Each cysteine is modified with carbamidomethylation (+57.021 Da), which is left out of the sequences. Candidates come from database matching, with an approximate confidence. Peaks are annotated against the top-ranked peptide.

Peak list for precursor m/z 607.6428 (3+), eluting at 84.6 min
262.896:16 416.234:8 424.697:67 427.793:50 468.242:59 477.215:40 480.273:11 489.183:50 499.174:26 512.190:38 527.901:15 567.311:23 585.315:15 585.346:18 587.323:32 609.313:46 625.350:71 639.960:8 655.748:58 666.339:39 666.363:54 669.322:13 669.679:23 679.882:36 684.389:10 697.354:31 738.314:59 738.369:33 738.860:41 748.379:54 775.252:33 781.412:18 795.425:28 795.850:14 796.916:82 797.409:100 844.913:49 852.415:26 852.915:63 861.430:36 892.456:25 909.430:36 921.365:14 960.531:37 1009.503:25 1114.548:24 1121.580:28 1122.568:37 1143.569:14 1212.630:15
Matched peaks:
480.27	y4
609.31	y5 +E
666.34	y6 +G
909.43	y8 +NE
1121.58	y10 +LV
625.35	y11^2+ +K
796.92	y14^2+ +VED
861.43	y15^2+ +E
1212.63	b11
738.37	y13-H2O^2+
738.86	y13-NH3^2+
852.42	y15-H2O^2+
852.92	y15-NH3^2+
795.43	b7-H2O
1009.50	b9-NH3
Call: VEVEDKLVNEGEVSFK, 99%
Chemical formula: C80H129N19O29 | Mass error: -7.6 ppm | Source protein: Alpha-2-macroglobulin (LOC116038995, A0A8D0CPX6) | Residues: 495-510

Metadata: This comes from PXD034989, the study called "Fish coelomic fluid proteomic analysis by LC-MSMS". The proteins had been digested by trypsin. Data acquired on timsTOF Pro.